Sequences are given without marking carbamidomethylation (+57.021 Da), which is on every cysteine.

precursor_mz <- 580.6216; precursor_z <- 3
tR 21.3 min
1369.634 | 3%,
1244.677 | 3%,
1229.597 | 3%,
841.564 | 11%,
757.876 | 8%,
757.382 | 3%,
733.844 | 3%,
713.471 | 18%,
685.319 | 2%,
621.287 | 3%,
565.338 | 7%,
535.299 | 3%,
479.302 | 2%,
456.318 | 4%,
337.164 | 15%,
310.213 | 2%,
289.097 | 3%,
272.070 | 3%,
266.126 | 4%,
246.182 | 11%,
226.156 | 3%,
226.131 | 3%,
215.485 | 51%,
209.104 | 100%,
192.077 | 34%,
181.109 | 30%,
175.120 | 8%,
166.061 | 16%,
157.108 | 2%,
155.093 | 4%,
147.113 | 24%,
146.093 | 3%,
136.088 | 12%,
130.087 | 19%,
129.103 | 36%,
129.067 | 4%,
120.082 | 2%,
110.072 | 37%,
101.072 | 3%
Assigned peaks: 101.072 [imm Q] | 110.072 [imm H] | 129.103 [y(1)-18] | 130.087 [y(1)-17] | 147.113 [y(1)] | 181.109 [a(2)] | 209.104 [b(2)] | 246.182 [y(2)] | 266.126 [internal HQ] | 289.097 [internal QC] | 310.213 [internal PLV] | 337.164 [b(3)] | 456.318 [y(4)] | 713.471 [y(6)] | 757.382 [y(13)-18^2] | 757.876 [y(13)-17^2] | 841.564 [y(7)]
Likeliest peptide: AHQCGDDDKTRPLVK
Estimated probability: 0.99
Modifications: only the fixed ones; Chemical formula: C71H118N24O25S; Theoretical neutral mass: 1738.8421 Da; Precursor error: +0.5 ppm; Measured neutral mass: 1738.843 Da; Stretches of unproven order: A1-H2, C4-D8, T10-R11, P12-L13

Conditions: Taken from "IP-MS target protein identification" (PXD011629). Conditions of this sample: material: SDS-PAGE gel band of immunoprecipitate; treatment: immunoprecipitation with monoclonal antibody; extract: antibody pull-down, in-gel digest. enzyme=trypsin. Spectra were acquired by HCD fragmentation.